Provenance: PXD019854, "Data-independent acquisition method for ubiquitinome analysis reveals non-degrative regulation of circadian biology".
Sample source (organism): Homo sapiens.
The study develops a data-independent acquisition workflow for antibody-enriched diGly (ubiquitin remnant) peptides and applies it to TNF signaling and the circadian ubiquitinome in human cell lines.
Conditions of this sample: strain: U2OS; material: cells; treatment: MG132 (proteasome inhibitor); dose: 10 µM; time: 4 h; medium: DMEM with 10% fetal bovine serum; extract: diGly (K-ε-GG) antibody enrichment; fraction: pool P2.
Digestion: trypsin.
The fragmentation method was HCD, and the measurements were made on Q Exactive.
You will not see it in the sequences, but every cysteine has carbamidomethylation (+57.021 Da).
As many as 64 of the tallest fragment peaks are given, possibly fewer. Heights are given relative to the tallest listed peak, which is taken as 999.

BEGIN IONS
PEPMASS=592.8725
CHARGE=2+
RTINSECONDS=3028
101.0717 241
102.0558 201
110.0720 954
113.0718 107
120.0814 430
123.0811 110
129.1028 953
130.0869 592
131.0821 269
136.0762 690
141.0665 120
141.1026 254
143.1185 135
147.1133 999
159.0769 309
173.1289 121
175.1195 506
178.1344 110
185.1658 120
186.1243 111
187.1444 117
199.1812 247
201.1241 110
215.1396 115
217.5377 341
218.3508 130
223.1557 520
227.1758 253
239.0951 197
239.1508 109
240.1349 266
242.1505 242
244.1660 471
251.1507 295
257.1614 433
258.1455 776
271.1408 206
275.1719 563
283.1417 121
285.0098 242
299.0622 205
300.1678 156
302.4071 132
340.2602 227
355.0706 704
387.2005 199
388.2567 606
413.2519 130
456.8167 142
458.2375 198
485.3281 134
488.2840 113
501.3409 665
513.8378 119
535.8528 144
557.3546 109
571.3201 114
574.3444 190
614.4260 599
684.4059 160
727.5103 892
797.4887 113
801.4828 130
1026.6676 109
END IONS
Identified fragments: 101.0717 (imm Q); 129.1028 (y_1-H2O); 130.0869 (y_1-NH3); 131.0821 (a_2); 141.0665 (b_2-H2O); 147.1133 (y_1); 159.0769 (b_2); 257.1614 (y_2-H2O); 258.1455 (y_2-NH3); 275.1719 (y_2); 340.2602 (int. LLL); 387.2005 (int. SGK[+114.0429]); 388.2567 (y_3); 413.2519 (int. GK[+114.0429]L); 458.2375 (b_4); 485.3281 (y_7^2); 501.3409 (y_4); 513.8378 (y_8^2); 557.3546 (y_9^2); 571.3201 (b_5); 614.4260 (y_5); 684.4059 (b_6); 727.5103 (y_6); 797.4887 (b_7); 1026.6676 (y_8)
Putative peptide: ASGK[+114.0429]LLLLQK (prob. 99%)
Molecular formula: C53H97N15O15; Calculated mass: 1183.7289 Da; Mass error: +1.3 ppm; Explained intensity: 50%; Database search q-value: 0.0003; Protein: Chromodomain-helicase-DNA-binding protein 4 (CHD4, Q14839); Taxon: Homo sapiens; Order taken from the database: none